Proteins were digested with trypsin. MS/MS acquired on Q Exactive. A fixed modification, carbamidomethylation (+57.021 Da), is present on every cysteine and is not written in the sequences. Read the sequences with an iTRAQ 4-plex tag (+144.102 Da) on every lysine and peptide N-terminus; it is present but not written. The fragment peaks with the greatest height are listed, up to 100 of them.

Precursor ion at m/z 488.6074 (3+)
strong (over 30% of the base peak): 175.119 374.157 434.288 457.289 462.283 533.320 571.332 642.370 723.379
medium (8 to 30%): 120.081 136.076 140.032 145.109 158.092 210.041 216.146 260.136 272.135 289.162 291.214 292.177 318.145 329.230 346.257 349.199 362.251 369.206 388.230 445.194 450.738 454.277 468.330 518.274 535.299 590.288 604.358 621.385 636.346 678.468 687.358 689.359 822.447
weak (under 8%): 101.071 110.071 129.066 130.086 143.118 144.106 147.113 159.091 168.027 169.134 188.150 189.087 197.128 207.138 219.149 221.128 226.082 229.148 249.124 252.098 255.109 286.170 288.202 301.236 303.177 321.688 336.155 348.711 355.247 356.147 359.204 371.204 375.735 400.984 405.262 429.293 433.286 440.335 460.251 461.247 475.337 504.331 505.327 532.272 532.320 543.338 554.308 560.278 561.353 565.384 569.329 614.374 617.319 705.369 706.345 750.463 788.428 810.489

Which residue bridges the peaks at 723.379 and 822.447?
A difference of 99.068 is observed; it matches valine (V), residue mass 99.068.

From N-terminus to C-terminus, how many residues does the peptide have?
Its length is 12 residues.

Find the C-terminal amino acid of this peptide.
R, that is, arginine.

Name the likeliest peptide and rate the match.
ALQNAVSTFVNR
Confidence: confident
Next best: none found

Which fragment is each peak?
  175.119 y1
  289.162 y2
  388.230 y3
  535.299 y4
  636.346 y5
  723.379 y6
  822.447 y7
  216.146 b1
  329.230 b2
  457.289 b3
  571.332 b4
  642.370 b5
  158.092 y1-NH3
  272.135 y2-NH3
  371.204 y3-NH3
  518.274 y4-NH3
  705.369 y6-H2O
  706.345 y6-NH3
  554.308 b4-NH3
  188.150 a1
  301.236 a2
  429.293 a3
  543.338 a4
  614.374 a5
  189.087 int(ST)
  221.128 int(TF-CO)
  249.124 int(TF)
  318.145 int(STF-H2O)
  336.155 int(STF)
  101.071 immonium Q
  120.081 immonium F
  145.109 intact tag

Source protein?
Hepatocyte growth factor-regulated tyrosine kinase substrate (Hgs, Q99LI8), residues 409 to 420.

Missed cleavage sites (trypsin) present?
No missed cleavages.

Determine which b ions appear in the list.
b1, b2, b3, b4 and b5.